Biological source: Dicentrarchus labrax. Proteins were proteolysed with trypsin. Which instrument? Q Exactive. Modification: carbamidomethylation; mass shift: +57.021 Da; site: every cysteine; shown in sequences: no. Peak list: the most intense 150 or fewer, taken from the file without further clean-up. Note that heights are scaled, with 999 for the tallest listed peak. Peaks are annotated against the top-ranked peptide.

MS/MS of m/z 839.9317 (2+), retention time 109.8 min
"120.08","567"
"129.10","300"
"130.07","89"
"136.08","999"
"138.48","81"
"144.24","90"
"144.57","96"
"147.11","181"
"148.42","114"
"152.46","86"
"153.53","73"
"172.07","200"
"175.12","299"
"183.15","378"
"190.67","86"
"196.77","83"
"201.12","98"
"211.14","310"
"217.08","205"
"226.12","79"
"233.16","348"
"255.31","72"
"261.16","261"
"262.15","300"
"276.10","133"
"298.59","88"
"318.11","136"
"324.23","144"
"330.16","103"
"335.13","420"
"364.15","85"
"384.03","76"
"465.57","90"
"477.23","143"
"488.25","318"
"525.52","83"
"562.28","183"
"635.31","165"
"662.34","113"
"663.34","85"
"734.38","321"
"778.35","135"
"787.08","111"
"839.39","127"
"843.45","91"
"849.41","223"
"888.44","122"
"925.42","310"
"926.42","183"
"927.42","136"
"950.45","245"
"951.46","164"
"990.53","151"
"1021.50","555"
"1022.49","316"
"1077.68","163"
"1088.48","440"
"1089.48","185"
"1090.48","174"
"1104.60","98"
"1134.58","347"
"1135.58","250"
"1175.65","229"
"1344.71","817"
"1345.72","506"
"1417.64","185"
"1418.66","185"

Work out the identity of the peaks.
175.12 [y1+ +R], 262.15 [y2+ +S], 488.25 [y4+ +PE], 635.31 [y5+ +F], 734.38 [y6+ +V], 849.41 [y7+ +D], 950.45 [y8+ +T], 1021.50 [y9+ +A], 1134.58 [y10+ +I], 1344.71 [y12+ +PI], 172.07 [b2+ +NG], 335.13 [b3+ +Y], 318.11 [b3-NH3+], 183.15 [int PI-CO], 211.14 [int PI], 217.08 [int TD], 324.23 [int PII], 120.08 [F immonium], 136.08 [Y immonium], 951.46 [y8+ isotope], 1022.49 [y9+ isotope], 1135.58 [y10+ isotope], 1345.72 [y12+ isotope]

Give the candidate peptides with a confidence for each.
NGYPIIATDVFPESR, probability 90%